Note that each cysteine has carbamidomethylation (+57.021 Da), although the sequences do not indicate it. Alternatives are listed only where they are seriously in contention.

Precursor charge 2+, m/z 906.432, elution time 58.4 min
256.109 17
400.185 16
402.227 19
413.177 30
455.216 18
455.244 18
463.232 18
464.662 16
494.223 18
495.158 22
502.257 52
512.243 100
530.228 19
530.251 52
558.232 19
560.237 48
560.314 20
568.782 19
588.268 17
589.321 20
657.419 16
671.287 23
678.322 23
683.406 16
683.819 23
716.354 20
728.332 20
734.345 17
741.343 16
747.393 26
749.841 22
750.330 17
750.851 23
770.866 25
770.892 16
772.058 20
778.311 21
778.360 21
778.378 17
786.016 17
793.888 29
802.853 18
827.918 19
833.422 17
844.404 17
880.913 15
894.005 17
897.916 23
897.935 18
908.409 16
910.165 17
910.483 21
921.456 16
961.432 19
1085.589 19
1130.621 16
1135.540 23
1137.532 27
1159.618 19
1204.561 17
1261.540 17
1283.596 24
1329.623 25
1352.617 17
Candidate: GSGATGVFTNSSWLWNK, probability 80%; alternatively another sequence or form, probability 20%
Assignments:
* 560.314 = y4
* 833.422 = y6
* 1135.540 = y9
* 530.251 = b7
* 778.360 = b9
* 413.177 = b6-H2O
* 512.243 = b7-H2O
* 961.432 = b11-H2O
* 502.257 = a7
* 897.916 = precursor-NH3^2

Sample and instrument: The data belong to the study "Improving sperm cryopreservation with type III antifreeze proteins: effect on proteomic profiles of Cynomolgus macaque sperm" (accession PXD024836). Sample conditions: organism: Macaca fascicularis; material: sperm. Digestion enzyme: trypsin. Mass spectrometer: timsTOF Pro.